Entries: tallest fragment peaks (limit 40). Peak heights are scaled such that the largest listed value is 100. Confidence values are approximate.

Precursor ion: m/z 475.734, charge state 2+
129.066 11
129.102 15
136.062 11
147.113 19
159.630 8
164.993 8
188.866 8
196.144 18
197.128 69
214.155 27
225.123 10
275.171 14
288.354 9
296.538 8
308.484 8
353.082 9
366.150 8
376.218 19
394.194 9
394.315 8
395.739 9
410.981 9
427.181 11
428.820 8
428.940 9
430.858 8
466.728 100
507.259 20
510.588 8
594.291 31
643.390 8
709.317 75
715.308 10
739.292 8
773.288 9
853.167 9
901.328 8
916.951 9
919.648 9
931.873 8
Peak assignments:
147.113 → y1 +K
275.171 → y3 +GA
376.218 → y4 +T
507.259 → y5 +M
594.291 → y6 +S
709.317 → y7 +D
129.102 → y1-H2O
225.123 → b2-NH3
427.181 → b4-NH3
715.308 → b7-H2O
214.155 → a2
466.728 → prec-H2O 2+
129.066 → int GA
Best hit: QIDSMTGAK
Confidence: near certain, 99%
Chemical formula: C38H67N11O15S
Theoretical neutral mass: 949.4539 Da
Bonds covered: 6 of 8
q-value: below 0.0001
Taxon: Chlamydomonas reinhardtii

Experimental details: Material from Chlamydomonas reinhardtii was analysed. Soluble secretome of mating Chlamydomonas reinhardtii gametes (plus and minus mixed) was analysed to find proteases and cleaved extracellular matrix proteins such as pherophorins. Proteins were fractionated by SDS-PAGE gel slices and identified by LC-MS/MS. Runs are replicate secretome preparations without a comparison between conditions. Experimental condition: material: soluble secretome of mating gametes; extract: SDS-PAGE gel slice, tryptic digest. The peptides result from digestion with trypsin. Instrument = Orbitrap Fusion.